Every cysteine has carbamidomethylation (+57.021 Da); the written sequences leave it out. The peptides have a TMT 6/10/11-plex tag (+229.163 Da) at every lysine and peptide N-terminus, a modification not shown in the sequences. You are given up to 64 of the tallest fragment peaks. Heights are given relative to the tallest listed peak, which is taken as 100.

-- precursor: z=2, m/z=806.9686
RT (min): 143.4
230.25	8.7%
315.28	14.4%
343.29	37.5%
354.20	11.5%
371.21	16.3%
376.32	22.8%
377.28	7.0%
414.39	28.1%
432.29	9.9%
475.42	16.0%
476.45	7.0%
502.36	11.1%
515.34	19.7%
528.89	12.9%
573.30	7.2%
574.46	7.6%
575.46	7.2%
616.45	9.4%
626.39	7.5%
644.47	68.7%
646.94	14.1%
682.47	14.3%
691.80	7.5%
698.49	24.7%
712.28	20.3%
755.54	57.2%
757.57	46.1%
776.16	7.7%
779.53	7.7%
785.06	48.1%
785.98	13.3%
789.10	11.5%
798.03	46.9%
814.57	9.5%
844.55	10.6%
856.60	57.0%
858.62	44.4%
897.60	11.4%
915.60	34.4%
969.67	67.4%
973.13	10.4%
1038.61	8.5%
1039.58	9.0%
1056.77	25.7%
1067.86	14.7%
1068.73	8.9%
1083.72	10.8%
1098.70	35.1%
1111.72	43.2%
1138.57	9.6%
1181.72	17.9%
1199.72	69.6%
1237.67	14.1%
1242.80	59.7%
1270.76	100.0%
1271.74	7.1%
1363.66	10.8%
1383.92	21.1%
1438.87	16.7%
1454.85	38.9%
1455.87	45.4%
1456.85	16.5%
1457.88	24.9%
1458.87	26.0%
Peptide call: LATQ(deam)LTGPVMPVR
Probability correct: 0.99
Modified residues: deamidation on Q4; Formula: C69[13C]4H126N17[15N]O20S; Calculated mass: 1611.9221 Da; Error: +0.3 ppm; Explained intensity: 64%; Bonds covered: 10 of 12; Protein: Large ribosomal subunit protein eL13 (RPL13, P26373); Taxon: Homo sapiens; Precursor neutral mass: 1611.923 Da; Residues the ladder does not order: P8-V9, P11-V12
Identified fragments: a1 = 315.28 | b1 = 343.29 | y3-NH3 = 354.20 | y3 = 371.21 | b2 = 414.39 | y4 = 502.36 | b3 = 515.34 | a4 = 616.45 | b4-H2O = 626.39 | b4 = 644.47 | y6 = 698.49 | y7 = 755.54 | b5 = 757.57 | parent-H2O^2 = 798.03 | y8 = 856.60 | b6 = 858.62 | b7-H2O = 897.60 | b7 = 915.60 | y9 = 969.67 | a9 = 1083.72 | y10 = 1098.70 | b9 = 1111.72 | y11-H2O = 1181.72 | y11 = 1199.72 | b10 = 1242.80 | y12 = 1270.76 | y12 M+1 = 1271.74 | b12 = 1438.87

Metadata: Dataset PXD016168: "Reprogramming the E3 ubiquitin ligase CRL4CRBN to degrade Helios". The sample is from Homo sapiens. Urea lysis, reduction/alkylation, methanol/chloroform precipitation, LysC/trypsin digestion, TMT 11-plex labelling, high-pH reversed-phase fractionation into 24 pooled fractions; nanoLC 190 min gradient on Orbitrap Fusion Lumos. Recorded for this sample: run type: fraction series; strain: Jurkat; material: cells; health: T-cell acute lymphoblastic leukemia cell line; time: 4 hours; tmt channels: vehicle (DMSO) x3, ALV1 1 µM, ALV2 1 µM; fraction: 21. Peptides were generated by digestion with trypsin. Acquisition details: instrument Orbitrap Fusion Lumos, fragmentation CID. MS2 resolution: low (0.5 m/z tolerance).